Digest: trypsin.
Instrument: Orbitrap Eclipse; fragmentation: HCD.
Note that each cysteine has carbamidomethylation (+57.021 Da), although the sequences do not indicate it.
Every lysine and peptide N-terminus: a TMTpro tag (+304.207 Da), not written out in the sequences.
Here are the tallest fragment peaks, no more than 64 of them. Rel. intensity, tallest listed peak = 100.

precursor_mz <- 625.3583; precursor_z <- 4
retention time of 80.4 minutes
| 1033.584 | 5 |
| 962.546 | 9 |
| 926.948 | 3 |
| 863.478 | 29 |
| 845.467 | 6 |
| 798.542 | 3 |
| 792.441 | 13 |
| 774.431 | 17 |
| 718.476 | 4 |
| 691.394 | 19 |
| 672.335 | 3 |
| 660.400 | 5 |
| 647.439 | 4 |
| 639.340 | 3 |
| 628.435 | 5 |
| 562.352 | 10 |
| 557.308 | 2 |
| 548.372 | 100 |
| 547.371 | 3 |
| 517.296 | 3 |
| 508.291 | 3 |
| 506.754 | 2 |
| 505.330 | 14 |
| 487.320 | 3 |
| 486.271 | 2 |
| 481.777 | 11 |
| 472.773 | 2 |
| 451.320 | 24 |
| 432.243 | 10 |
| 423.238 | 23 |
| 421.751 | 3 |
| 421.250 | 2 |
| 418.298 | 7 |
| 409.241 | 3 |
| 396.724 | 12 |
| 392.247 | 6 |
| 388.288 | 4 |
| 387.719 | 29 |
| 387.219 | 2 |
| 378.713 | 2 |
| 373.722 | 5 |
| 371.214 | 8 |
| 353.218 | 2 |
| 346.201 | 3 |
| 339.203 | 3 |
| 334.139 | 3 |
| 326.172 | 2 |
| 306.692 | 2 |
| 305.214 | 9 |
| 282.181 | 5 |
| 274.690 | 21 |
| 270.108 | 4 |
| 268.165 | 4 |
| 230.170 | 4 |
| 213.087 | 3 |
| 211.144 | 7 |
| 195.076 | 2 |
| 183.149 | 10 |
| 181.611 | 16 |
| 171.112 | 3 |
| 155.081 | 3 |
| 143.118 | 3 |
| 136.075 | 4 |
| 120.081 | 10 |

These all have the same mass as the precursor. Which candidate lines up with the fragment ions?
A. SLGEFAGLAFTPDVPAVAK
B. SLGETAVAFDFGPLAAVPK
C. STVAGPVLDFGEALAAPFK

The peptide is SLGETAVAFDFGPLAAVPK (B). b and y ions matched in the spectrum: 5 for A, 13 for B and 2 for C.

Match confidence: very high, 99%
Peak labels:
451.320: y1
548.372: y2
274.690: y2++
647.439: y3
718.476: y4
392.247: b1
505.330: b2
562.352: b3
691.394: b4
792.441: b5
863.478: b6
962.546: b7
1033.584: b8
487.320: b2-H2O
774.431: b5-H2O
845.467: b6-H2O
143.118: internal-LG-CO
155.081: internal-GP
171.112: internal-LG
183.149: internal-PL-CO
211.144: internal-PL
268.165: internal-GPL
282.181: internal-PLA
334.139: internal-AFD
339.203: internal-GPLA
353.218: internal-PLAA
120.081: F immonium
305.214: tag ion